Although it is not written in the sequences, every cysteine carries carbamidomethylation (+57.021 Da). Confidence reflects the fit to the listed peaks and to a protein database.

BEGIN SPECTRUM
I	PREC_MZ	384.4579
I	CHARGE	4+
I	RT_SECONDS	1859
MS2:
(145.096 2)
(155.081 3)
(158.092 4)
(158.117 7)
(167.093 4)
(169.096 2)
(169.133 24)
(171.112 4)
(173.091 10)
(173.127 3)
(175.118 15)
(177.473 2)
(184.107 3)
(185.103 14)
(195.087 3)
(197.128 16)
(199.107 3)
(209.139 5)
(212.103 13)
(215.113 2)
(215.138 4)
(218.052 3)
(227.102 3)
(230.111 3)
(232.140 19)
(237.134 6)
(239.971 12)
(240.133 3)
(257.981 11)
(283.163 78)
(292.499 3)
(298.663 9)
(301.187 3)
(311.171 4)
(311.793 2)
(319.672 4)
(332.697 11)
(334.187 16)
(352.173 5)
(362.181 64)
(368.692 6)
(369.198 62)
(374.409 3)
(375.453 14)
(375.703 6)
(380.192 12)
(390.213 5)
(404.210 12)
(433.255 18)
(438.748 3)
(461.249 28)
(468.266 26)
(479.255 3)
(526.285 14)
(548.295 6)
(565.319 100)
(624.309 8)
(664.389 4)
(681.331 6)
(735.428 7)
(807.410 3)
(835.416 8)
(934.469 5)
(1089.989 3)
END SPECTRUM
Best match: ELHVYGTAVPVHGR - 99%
Mods: none
Formula: C69H107N21O19
Calculated mass: 1533.8052 Da
Error: -1.8 ppm
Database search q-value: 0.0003
Peak assignments: 145.096 -> internal-TA-CO; 155.081 -> internal-TA-H2O; 158.092 -> y1-NH3; 167.093 -> internal-HG-CO; 169.133 -> internal-VP-CO; 171.112 -> internal-AV; 173.091 -> internal-TA; 175.118 -> y1; 185.103 -> y3++; 195.087 -> internal-HG; 197.128 -> internal-VP; 209.139 -> internal-HV-CO; 212.103 -> internal-GTA-H2O; 215.113 -> y2-NH3; 215.138 -> a2; 230.111 -> internal-GTA; 232.140 -> y2; 237.134 -> internal-HV; 240.133 -> b4++; 283.163 -> y5++; 332.697 -> y6++; 334.187 -> internal-PVH; 352.173 -> y3-NH3; 362.181 -> b3-H2O; 369.198 -> y3; 380.192 -> b3; 433.255 -> internal-VPVH; 461.249 -> b4-H2O; 468.266 -> y4; 479.255 -> b4; 548.295 -> y5-NH3; 565.319 -> y5; 624.309 -> b5-H2O; 664.389 -> y6; 681.331 -> b6-H2O; 735.428 -> y7

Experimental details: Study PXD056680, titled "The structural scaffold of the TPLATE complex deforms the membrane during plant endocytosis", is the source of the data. The sample was obtained from Arabidopsis thaliana. The proteins underwent trypsin digestion.